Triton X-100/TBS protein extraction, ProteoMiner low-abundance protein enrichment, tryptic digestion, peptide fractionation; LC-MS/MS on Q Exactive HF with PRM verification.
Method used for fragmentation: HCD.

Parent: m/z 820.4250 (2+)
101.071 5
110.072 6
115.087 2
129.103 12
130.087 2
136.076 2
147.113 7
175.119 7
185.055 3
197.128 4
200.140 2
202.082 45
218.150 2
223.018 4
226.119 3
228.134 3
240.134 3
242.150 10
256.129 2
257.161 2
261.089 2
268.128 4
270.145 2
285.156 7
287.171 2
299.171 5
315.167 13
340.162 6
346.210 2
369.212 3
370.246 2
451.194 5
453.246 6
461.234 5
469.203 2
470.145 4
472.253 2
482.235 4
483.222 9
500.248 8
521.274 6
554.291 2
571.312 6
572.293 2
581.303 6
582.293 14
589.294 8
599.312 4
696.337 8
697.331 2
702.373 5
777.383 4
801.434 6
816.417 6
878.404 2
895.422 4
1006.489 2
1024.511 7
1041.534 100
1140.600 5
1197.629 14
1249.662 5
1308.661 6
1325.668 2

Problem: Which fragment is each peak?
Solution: {"147.113": "y1 +K", "218.150": "y2 +A", "346.210": "y3 +Q", "461.234": "y4 +D", "589.294": "y5 +Q", "702.373": "y6 +I", "816.417": "y7 +N", "1041.534": "y9 +PQ", "521.274": "y9²⁺", "1140.600": "y10 +V", "1197.629": "y11 +G", "1325.668": "y12 +Q", "202.082": "b2 +SN", "315.167": "b3 +I", "500.248": "b5 +QG", "599.312": "b6 +V", "129.103": "y1-H2O", "130.087": "y1-NH3", "200.140": "y2-H2O", "1024.511": "y9-NH3", "1308.661": "y12-NH3", "185.055": "b2-NH3", "482.235": "b5-H2O", "483.222": "b5-NH3", "581.303": "b6-H2O", "582.293": "b6-NH3", "287.171": "a3", "472.253": "a5", "197.128": "int. VP", "226.119": "int. PQ", "228.134": "int. NI", "242.150": "int. IQ", "285.156": "int. QGV", "299.171": "int. IQG", "340.162": "int. PQN", "453.246": "int. PQNI", "696.337": "int. PQNIQD", "101.071": "immonium Q"}

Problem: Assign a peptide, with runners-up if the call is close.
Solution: SNIQGVPQNIQDQAK [confident]

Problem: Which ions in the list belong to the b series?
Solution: b2, b3, b5 and b6.

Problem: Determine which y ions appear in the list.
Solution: y1, y2, y3, y4, y5, y6, y7, y9, y10, y11 and y12.

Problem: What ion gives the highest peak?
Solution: The ion at m/z 1041.534 is y9, corresponding to the last 9 residues (PQNIQDQAK), charge 1+.